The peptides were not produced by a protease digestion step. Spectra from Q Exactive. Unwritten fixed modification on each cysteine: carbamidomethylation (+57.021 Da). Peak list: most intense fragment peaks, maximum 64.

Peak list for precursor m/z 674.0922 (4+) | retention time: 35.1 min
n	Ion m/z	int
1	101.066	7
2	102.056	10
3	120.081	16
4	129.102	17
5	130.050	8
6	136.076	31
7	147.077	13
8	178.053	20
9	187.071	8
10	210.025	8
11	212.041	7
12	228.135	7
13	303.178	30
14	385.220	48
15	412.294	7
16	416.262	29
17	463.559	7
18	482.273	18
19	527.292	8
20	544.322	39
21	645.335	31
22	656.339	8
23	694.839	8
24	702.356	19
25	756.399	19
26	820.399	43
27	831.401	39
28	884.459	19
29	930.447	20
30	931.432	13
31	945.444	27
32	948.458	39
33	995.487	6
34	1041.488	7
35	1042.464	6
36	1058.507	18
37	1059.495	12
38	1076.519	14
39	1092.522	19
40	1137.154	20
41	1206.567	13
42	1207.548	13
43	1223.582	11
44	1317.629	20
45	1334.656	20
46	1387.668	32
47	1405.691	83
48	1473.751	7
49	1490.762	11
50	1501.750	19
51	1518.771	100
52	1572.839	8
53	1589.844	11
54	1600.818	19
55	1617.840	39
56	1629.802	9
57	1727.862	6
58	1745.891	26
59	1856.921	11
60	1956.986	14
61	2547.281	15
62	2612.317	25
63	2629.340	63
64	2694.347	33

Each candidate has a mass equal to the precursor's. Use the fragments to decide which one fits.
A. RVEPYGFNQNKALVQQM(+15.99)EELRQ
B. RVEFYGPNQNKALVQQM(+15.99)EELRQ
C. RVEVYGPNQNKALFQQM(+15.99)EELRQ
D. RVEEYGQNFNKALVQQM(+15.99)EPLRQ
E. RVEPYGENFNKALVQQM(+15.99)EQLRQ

RVEPYGENFNKALVQQM(+15.99)EQLRQ, choice E.

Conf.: 0.99
Matched peaks: 1518.771 -> b13+ | 1405.691 -> b12+ | 385.220 -> b3+ | 820.399 -> y6+ | 1617.840 -> b14+ | 831.401 -> b7+ | 948.458 -> y7+ | 544.322 -> y4+ | 1387.668 -> b12-H2O+ | 136.076 -> Y immonium | 645.335 -> b5+ | 303.178 -> y2+ | 416.262 -> y3+ | 945.444 -> b8+ | 1745.891 -> b15+ | 1334.656 -> b11+ | 1317.629 -> b11-NH3+ | 930.447 -> y7-H2O+ | 756.399 -> y6-CH4SO+ | 1600.818 -> b14-NH3+ | 1501.750 -> b13-NH3+ | 702.356 -> b6+ | 884.459 -> y7-CH4SO+ | 482.273 -> b4+ | 1058.507 -> y8-H2O+ | 120.081 -> F immonium | 2547.281 -> b21+ | 1076.519 -> y8+ | 1956.986 -> b17-CH4SO+ | 931.432 -> y7-NH3+ | 147.077 -> y1+ | 1059.495 -> y8-NH3+ | 1589.844 -> a14+ | 1856.921 -> b16-NH3+ | 102.056 -> E immonium | 694.839 -> b12-NH3++ | 187.071 -> int. GE | 130.050 -> y1-NH3+ | 527.292 -> y4-NH3+ | 656.339 -> y5-NH3+ | 228.135 -> int. VQ | 412.294 -> int. KALV